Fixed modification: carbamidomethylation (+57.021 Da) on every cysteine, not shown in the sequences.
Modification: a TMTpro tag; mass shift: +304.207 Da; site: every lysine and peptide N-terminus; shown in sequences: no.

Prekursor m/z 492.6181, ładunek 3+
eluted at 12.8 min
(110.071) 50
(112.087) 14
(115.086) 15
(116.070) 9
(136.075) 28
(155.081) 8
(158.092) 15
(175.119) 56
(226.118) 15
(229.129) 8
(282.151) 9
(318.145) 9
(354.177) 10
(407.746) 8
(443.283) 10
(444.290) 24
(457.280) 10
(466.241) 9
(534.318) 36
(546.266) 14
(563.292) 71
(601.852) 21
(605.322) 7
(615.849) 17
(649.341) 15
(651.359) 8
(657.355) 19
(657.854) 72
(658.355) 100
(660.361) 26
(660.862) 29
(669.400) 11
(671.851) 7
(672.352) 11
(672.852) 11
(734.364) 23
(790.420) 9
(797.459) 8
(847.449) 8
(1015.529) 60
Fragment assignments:
175.12: y1
1015.53: y10
615.85: b9++
651.36: b10++
158.09: y1-NH3
229.13: y2-NH3
112.09: imm(R-NH3)
136.08: imm(Y)
Potential peptides:
1. RPGGPQYGIAR (90%)
Chemical formula: C59[13C]7H107N19[15N]2O17
Error: -0.3 ppm
Share of listed intensity explained: 23%
Protein's organism: Homo sapiens
Measured neutral mass: 1474.832 Da

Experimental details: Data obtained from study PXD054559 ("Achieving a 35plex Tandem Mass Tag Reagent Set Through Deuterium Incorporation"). The sample under study is from Homo sapiens. Conditions of this sample: material: cells. Digestion enzyme: trypsin. Fragmentation type: HCD.